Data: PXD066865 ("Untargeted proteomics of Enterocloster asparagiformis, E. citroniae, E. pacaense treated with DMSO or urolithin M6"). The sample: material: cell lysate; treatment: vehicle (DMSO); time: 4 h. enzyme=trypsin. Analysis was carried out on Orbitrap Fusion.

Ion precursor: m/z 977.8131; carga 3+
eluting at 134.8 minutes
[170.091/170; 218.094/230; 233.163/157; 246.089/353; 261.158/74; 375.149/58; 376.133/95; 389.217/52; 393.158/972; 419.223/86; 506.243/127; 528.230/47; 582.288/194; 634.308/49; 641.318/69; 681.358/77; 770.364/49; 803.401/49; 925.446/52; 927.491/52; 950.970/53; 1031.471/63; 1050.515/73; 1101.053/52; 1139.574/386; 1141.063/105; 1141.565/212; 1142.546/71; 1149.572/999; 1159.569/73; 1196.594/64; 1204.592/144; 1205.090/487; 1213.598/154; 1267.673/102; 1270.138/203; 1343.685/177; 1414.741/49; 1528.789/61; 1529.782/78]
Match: NMFIQPTAEELENFKPDFVVYNASK - 99%
Monoisotopic mass: 2930.4160 Da | Precursor mass error: +0.5 ppm | From protein: Phosphoenolpyruvate carboxykinase (ATP) (pckA, A0A3E2VHP9) | Location: 143-167 | Species: Enterocloster citroniae
Interpreted peaks: 218.09 = a2, 233.16 = int(FI-CO), 246.09 = b2, 261.16 = int(FI), 375.15 = b3-H2O, 376.13 = b3-NH3, 389.22 = int(FIQ), 393.16 = b3, 419.22 = y4, 506.24 = b4, 528.23 = int(PTAEE), 582.29 = y5, 634.31 = b5, 641.32 = int(PTAEEL), 681.36 = y6, 927.49 = y8, 1050.52 = y18(2+), 1101.05 = y19(2+), 1139.57 = y10, 1141.06 = y20-NH3(2+), 1141.57 = y20-NH3(2+) M+1, 1149.57 = y20(2+), 1204.59 = y21-H2O(2+), 1205.09 = y21-NH3(2+), 1213.60 = y21(2+), 1267.67 = y11, 1270.14 = y22(2+), 1343.69 = y23(2+), 1414.74 = y12, 1528.79 = y13, 1529.78 = y13 M+1